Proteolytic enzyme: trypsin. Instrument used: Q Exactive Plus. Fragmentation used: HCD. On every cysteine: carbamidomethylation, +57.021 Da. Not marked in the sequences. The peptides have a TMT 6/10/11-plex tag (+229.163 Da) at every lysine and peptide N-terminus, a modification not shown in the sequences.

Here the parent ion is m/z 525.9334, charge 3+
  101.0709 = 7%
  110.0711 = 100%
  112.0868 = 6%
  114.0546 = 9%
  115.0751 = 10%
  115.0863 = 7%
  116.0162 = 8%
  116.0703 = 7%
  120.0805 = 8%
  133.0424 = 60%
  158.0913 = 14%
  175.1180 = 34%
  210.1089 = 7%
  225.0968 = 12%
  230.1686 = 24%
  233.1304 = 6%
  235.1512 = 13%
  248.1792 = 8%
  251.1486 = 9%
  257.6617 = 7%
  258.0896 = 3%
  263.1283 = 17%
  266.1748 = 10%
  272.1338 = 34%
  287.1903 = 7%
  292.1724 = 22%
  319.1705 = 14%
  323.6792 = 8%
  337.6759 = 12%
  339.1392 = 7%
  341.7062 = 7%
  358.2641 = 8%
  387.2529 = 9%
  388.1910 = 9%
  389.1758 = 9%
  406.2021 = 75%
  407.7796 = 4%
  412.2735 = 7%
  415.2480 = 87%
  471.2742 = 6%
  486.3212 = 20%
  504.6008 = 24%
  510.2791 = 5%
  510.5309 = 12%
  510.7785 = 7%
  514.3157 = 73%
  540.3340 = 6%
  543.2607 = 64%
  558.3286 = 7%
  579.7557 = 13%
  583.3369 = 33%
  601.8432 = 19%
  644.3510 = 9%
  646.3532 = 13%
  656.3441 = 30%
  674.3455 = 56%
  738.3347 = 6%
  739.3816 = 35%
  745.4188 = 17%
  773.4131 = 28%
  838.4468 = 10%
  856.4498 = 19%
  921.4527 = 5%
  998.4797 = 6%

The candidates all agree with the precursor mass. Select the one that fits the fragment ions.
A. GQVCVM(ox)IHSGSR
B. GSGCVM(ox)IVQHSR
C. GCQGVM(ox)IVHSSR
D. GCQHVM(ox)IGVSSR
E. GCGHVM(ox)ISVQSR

A
Matched ions (b and y): 11 for A, 2 for B, 2 for C, 3 for D and 2 for E.

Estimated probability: 0.99
Matched peaks: 101.0709 -> imm(Q), 110.0711 -> imm(H), 112.0868 -> imm(R-NH3), 133.0424 -> imm(C(cam)), 158.0913 -> y1-NH3, 175.1180 -> y1, 225.0968 -> internal HS, 230.1686 -> intact tag, 251.1486 -> internal IH, 263.1283 -> y5-H2O²⁺, 272.1338 -> y5²⁺, 287.1903 -> b1, 319.1705 -> y3, 387.2529 -> a2, 388.1910 -> y4-H2O, 389.1758 -> y4-NH3, 406.2021 -> y4, 415.2480 -> b2, 486.3212 -> a3, 504.6008 -> prec-CH4SO³⁺, 514.3157 -> b3, 543.2607 -> y5, 646.3532 -> a4, 656.3441 -> y6, 674.3455 -> b4, 739.3816 -> y7-CH4SO, 745.4188 -> a5, 773.4131 -> b5, 838.4468 -> y8-CH4SO, 856.4498 -> b6-CH4SO, 998.4797 -> y9-CH4SO